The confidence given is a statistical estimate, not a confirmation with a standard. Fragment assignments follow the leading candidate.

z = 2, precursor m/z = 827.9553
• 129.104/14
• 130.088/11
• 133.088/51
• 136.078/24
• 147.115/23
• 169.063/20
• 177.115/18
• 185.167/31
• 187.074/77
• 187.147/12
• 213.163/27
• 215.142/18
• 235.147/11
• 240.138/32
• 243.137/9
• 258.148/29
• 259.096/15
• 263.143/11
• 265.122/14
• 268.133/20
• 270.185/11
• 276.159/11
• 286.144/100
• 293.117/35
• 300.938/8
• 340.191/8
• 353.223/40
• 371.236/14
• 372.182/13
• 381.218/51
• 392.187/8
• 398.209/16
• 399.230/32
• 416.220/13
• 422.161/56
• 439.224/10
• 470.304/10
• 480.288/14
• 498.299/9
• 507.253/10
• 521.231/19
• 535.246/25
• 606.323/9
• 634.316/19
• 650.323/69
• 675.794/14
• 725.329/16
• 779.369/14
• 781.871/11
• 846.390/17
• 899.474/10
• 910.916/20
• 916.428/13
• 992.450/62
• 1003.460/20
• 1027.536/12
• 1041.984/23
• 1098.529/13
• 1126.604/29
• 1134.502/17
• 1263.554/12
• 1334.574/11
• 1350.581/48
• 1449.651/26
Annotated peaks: 1126.604: y9, 136.078: immonium Y, 147.115: y1, 398.209: b4-18, 129.104: y1-18, 416.220: b4, 1027.536: y8, 130.088: y1-17, 899.474: y7
Hits: {"ISNTIVQSLNQYFK": "probable, 90%"}
Modifications: none; Elemental formula: C75H119N19O23; Calculated monoisotopic mass: 1653.8726 Da; Error: +14.1 ppm; Explained intensity: 10%; Bonds covered: 5 of 13; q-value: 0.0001; Order not fixed by the main ion series: I1-T4, S8-F13
Probably mixed in: EGVLVYEEIVSEMSHEPNYEK, charge 3, m/z 827.73; its peaks: 187.074: b2, 276.159: y2, 286.144: b3, 399.230: b4, 439.224: y3, 498.299: b5, 650.323: y5, 779.369: y6, 916.428: y7, 1003.460: y8, 1134.502: y9, 1263.554: y10, 1350.581: y11, 1449.651: y12

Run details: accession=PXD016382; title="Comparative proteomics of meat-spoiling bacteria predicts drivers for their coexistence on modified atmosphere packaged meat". Experimental condition: material: bacterial cells; medium: meat simulation medium; time: exponential growth phase. Protease used: trypsin. Acquired on Q Exactive HF-X with HCD.